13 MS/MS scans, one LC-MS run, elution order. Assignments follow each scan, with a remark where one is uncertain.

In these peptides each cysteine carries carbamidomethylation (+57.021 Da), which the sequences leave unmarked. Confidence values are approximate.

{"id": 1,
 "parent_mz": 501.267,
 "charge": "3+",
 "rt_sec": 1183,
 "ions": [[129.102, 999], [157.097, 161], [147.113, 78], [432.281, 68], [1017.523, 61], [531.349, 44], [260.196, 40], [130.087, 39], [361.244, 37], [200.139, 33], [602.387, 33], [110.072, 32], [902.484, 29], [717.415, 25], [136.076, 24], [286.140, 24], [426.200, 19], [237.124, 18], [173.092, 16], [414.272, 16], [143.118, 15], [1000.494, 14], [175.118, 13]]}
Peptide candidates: {"GVEAKN[+0.9840]GQDAVATLK": "good, 90%", "GVEAKNGQ[+0.9840]DAVATLK": "speculative, 5%"}
Peaks accounted for (first sequence): y1 = 147.113 | y2 = 260.196 | y3 = 361.244 | y4 = 432.281 | y5 = 531.349 | y6 = 602.387 | y7 = 717.415 | y10 = 1017.523 | b2 = 157.097 | b3 = 286.140 | y1-NH3 = 130.087 | y4-H2O = 414.272 | y10-NH3 = 1000.494 | a2 = 129.102 | int. AT = 173.092 | int. AK = 200.139

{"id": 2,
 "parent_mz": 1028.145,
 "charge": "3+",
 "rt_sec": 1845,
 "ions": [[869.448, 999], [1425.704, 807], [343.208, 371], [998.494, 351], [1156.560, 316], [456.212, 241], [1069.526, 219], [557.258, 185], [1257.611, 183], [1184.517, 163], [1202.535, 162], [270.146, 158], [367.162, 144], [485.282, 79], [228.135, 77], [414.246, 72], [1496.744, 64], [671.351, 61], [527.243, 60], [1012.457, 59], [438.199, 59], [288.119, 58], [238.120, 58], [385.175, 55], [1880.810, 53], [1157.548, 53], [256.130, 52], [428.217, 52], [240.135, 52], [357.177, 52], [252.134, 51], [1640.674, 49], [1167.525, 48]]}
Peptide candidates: {"NLSETQNEQSAPASEAPATSAEPTGEAAPAR": "good, 90%"}
Peaks accounted for: y3 = 343.208 | y4 = 414.246 | y5 = 485.282 | y7 = 671.351 | y9 = 869.448 | y10 = 998.494 | y11 = 1069.526 | y12 = 1156.560 | y13 = 1257.611 | y15 = 1425.704 | y16 = 1496.744 | b2 = 228.135 | b11 = 1202.535 | b5-H2O = 527.243 | b11-H2O = 1184.517 | int. SAP-H2O = 238.120 | int. APA = 240.135 | int. PAT-H2O = 252.134 | int. SAP = 256.130 | int. PAT = 270.146 | int. ASE = 288.119 | int. PATS = 357.177 | int. PASE = 385.175 | int. PATSA = 428.217 | int. PASEA = 456.212 | int. PATSAE = 557.258

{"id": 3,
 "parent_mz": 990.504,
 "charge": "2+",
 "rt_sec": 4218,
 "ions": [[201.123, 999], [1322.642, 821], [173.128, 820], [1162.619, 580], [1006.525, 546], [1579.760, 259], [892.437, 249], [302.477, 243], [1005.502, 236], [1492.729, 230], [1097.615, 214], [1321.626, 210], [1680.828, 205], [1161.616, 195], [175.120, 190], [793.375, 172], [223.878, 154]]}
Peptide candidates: not identified

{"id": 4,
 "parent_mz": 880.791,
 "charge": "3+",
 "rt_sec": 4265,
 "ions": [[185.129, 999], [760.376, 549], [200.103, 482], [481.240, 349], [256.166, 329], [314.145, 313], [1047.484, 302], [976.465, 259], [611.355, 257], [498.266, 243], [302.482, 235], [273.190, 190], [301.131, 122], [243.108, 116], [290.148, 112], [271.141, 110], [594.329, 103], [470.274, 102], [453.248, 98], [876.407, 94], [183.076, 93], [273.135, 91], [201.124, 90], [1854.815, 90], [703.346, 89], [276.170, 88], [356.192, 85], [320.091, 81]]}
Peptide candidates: {"LAAQNLGDVASADDVRDLVNGVRDR selected as M+1": "tentative, 55%"}
Peaks accounted for: y2 = 290.148 | b2 = 185.129 | b3 = 256.166 | b5 = 498.266 | b6 = 611.355 | b5-NH3 = 481.240 | b6-NH3 = 594.329 | a5 = 470.274 | int. AAQ = 271.141 | int. AQN = 314.145 | int. QNL = 356.192

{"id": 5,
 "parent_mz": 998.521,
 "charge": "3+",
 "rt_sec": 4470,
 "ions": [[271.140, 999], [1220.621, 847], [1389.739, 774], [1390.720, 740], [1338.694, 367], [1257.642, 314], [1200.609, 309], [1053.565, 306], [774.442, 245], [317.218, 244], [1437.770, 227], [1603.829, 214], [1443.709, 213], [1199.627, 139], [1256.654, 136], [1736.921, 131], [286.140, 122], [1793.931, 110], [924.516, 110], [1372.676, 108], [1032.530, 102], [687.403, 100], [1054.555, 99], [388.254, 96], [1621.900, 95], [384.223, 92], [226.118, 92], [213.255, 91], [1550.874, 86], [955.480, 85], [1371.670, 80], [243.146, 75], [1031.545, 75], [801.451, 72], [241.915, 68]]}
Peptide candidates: {"VVVNAGERVEVGEVIADGPATEN[+0.9840]GELALGK": "tentative, 40%", "VVVNAGERVEVGEVIADGPATENGELALGK selected as M+1": "speculative, 10%"}
Peaks accounted for (first sequence): y3 = 317.218 | y4 = 388.254 | y7 = 687.403 | y10 = 1032.530 | y12 = 1200.609 | y13 = 1257.642 | y14 = 1372.676 | y15 = 1443.709 | b9 = 924.516 | b10 = 1053.565 | b13 = 1338.694 | b14 = 1437.770 | b15 = 1550.874 | b16 = 1621.900 | b17 = 1736.921 | b18 = 1793.931 | int. GPA = 226.118 | int. EVG = 286.140 | int. VVNA = 384.223

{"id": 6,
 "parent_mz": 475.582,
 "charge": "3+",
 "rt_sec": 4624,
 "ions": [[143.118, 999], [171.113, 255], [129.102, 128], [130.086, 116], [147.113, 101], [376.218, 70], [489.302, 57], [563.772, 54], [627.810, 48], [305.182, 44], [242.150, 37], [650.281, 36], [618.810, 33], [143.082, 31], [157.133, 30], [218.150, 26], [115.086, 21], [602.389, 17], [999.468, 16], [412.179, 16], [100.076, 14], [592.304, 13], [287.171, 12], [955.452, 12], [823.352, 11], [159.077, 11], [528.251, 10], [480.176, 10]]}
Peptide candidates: {"AVAAITEELLASAK with a calcium ion in place of two protons (+37.947 Da); the site is not settled": "good, 90%"}
Peaks accounted for: y1 = 147.113 | y2 = 218.150 | y3 = 305.182 | y4 = 376.218 | y5 = 489.302 | y6 = 602.389 | y9 = 999.468 | y12^2+ = 627.810 | b2 = 171.113 | b3 = 242.150 | b8 = 823.352 | y1-H2O = 129.102 | y1-NH3 = 130.086 | y3-H2O = 287.171 | y12-H2O^2+ = 618.810 | a2 = 143.118 | int. AA-CO = 115.086 | int. AA = 143.082 | int. AS = 159.077

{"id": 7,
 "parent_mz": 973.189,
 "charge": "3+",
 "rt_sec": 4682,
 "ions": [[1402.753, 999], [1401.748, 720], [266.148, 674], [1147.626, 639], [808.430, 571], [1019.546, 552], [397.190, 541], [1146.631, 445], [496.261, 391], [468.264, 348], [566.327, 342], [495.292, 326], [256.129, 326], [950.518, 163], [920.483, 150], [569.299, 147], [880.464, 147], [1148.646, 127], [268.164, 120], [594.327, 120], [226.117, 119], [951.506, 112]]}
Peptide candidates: {"APQVVAPDAAVPPAMVPGTPVAAPAAPEAPR selected as M+2": "good, 90%"}
Peaks accounted for: y5 = 569.299 | y8 = 808.430 | y10 = 950.518 | y12 = 1146.631 | y15 = 1401.748 | b5 = 495.292 | b6 = 566.327 | b10 = 920.483 | b11 = 1019.546 | int. PQ = 226.117 | int. PGT = 256.129 | int. PPA = 266.148 | int. VAP = 268.164 | int. PPAM = 397.190 | int. PPAMV = 496.261 | y12 isotope = 1147.626 | y15 isotope = 1402.753

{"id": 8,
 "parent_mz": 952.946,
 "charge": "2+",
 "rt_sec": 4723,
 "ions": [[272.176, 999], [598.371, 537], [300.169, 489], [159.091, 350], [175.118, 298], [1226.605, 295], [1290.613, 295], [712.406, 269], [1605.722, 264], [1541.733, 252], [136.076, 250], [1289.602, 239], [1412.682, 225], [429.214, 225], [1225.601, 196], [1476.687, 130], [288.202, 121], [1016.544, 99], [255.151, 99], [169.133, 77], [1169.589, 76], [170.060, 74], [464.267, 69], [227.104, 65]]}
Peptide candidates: {"WIEWGGCGM[+15.9949]VN[+0.9840]PNVLR": "speculative, 35%"}
Peaks accounted for: y1 = 175.118 | y2 = 288.202 | y5 = 598.371 | y12 = 1290.613 | y13 = 1476.687 | y14 = 1605.722 | b2 = 300.169 | b3 = 429.214 | y12-CH4SO = 1226.605 | y13-CH4SO = 1412.682 | a2 = 272.176 | immonium W = 159.091

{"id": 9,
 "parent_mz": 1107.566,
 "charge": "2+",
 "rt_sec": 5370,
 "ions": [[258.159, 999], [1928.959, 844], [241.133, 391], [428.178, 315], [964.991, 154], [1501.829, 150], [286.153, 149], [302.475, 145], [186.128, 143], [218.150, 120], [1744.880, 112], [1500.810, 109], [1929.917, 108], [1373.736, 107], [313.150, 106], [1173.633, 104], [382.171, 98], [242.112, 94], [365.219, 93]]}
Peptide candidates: {"WVPSGADQ[+0.9840]SLYLRPFMFAK": "speculative, 35%", "WVPSGADQSLYLRPFMFAK selected as M+1": "speculative, 20%"}
Peaks accounted for (first sequence): y2 = 218.150 | y3 = 365.219 | y15 = 1744.880 | y17 = 1928.959 | y17^2+ = 964.991 | b2 = 286.153 | a2 = 258.159 | int. PSG = 242.112 | int. PSGA = 313.150 | int. PSGAD = 428.178

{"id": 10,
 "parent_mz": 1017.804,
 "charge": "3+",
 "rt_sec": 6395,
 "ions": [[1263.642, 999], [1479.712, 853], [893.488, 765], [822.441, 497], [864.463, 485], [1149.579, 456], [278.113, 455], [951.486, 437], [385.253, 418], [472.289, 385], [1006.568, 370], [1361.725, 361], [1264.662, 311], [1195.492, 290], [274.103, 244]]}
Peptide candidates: {"TAVMDQFDGMVYNVTDGGPTSSSAFSPLR selected as M+1": "good, 90%"}
Peaks accounted for: y3 = 385.253 | y4 = 472.289 | y8 = 864.463 | y9 = 951.486 | y11 = 1149.579 | y13 = 1263.642 | y15 = 1479.712 | b11 = 1195.492 | int. TDG = 274.103 | int. YN = 278.113

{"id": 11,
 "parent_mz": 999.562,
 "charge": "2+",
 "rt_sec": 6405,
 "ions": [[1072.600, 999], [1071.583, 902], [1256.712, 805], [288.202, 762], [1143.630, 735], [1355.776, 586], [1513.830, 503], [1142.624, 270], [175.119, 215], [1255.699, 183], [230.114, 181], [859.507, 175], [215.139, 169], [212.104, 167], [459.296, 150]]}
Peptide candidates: {"AAITQSAVLAPDLVLMDIR selected as M+1": "good, 90%"}
Peaks accounted for: y1 = 175.119 | y2 = 288.202 | y7 = 859.507 | y9 = 1071.583 | y10 = 1142.624 | y11 = 1255.699 | y10 isotope = 1143.630 | y11 isotope = 1256.712

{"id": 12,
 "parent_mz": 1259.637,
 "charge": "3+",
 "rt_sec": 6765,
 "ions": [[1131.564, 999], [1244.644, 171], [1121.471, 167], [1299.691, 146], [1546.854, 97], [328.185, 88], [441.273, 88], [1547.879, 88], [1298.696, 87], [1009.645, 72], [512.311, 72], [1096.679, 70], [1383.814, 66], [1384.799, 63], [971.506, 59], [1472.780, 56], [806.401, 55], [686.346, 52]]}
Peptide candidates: {"DVILATKPSAGSSAPPADEFYWDLLPLDSTQSIDR selected as M+1": "tentative, 60%"}
Peaks accounted for: y7 = 806.401 | y10 = 1131.564 | y11 = 1244.644 | y13 = 1472.780 | b3 = 328.185 | b4 = 441.273 | b5 = 512.311 | b14 = 1298.696 | b14 isotope = 1299.691

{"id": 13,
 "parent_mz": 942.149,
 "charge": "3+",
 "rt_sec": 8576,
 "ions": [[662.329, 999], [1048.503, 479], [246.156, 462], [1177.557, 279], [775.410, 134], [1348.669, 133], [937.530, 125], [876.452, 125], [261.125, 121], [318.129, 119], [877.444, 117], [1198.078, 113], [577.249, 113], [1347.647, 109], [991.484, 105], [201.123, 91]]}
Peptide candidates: {"ALM[+15.9949]TSALSDLVSLSAGLEGDTLPFGDAR selected as M+1": "good, 90%"}
Peaks accounted for: y2 = 246.156 | y6 = 662.329 | y7 = 775.410 | y8 = 876.452 | y9 = 991.484 | y10 = 1048.503 | y11 = 1177.557 | y13 = 1347.647 | int. LS = 201.123 | int. LM[+15.9949] = 261.125

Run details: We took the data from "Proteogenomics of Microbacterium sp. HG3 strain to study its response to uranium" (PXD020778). The sample was sourced from Microbacterium sp. The peptides result from digestion with trypsin. Spectra from Q Exactive HF.